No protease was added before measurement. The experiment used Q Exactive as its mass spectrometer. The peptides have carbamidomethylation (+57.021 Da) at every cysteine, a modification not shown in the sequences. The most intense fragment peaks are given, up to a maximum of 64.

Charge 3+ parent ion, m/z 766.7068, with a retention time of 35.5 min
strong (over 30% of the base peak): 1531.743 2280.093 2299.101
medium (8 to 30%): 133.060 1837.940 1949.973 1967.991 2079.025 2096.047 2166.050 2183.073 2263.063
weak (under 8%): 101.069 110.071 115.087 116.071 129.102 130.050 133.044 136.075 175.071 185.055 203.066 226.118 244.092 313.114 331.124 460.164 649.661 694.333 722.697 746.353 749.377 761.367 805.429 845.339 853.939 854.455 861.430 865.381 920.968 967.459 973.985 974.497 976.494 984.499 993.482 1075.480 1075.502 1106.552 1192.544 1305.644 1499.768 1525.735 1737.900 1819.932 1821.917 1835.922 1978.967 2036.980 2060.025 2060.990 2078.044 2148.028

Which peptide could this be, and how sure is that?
{"DSQETQFRTVLKTKTTDGEN": "90%"}

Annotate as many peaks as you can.
101.069 is immonium Q; 133.060 is y1; 175.071 is a2; 185.055 is b2-18; 203.066 is b2; 244.092 is y2-18; 313.114 is b3-18; 331.124 is b3; 460.164 is b4; 805.429 is y14^2; 865.381 is y8; 984.499 is y17^2; 993.482 is y9; 1075.480 is b9-18; 1106.552 is y10; 1192.544 is b10; 1305.644 is b11; 1737.900 is y15; 1821.917 is y16-17; 1949.973 is y17-18; 1967.991 is y17; 2036.980 is b18; 2078.044 is y18-18; 2079.025 is y18-17; 2096.047 is y18; 2148.028 is b19-18; 2166.050 is b19; 2183.073 is y19

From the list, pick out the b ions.
b2, b3, b4, b10, b11, b18 and b19.